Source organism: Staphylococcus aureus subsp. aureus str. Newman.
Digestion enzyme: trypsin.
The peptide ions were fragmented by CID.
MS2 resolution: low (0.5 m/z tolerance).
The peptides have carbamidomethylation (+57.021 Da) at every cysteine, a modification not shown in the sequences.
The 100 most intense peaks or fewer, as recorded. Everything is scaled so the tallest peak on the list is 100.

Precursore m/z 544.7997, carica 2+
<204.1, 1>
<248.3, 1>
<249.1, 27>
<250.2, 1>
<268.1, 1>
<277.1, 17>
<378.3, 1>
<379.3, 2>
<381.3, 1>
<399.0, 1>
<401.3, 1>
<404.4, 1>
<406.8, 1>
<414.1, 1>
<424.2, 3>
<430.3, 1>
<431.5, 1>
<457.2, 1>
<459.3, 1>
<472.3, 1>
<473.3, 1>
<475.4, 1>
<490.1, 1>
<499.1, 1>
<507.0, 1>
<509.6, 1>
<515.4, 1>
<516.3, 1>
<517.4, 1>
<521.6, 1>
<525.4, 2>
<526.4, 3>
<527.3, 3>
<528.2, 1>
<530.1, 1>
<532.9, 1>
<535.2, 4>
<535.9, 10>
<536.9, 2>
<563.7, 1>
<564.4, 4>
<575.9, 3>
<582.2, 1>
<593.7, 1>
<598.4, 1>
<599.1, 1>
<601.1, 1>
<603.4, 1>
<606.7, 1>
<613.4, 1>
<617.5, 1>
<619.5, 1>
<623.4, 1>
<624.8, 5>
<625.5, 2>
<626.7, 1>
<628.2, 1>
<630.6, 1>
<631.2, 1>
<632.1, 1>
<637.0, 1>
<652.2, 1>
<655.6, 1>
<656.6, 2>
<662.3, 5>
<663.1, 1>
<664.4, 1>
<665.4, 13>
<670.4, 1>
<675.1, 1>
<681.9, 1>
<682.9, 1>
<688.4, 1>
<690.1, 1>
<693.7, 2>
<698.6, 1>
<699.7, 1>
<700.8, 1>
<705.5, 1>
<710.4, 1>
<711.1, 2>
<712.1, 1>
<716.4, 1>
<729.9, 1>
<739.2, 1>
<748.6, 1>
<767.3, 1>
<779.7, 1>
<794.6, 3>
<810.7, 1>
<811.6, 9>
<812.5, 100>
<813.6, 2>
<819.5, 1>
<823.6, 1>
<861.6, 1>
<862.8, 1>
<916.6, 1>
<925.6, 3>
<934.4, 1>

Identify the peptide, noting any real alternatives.
* YLFTYFVK[+8.0142]: confident, 99%

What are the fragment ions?
249.1 -> a2; 277.1 -> b2; 424.2 -> b3; 525.4 -> b4; 535.9 -> prec-H2O²⁺; 564.4 -> y4; 665.4 -> y5; 794.6 -> y6-H2O; 812.5 -> y6; 813.6 -> y6 iso1; 925.6 -> y7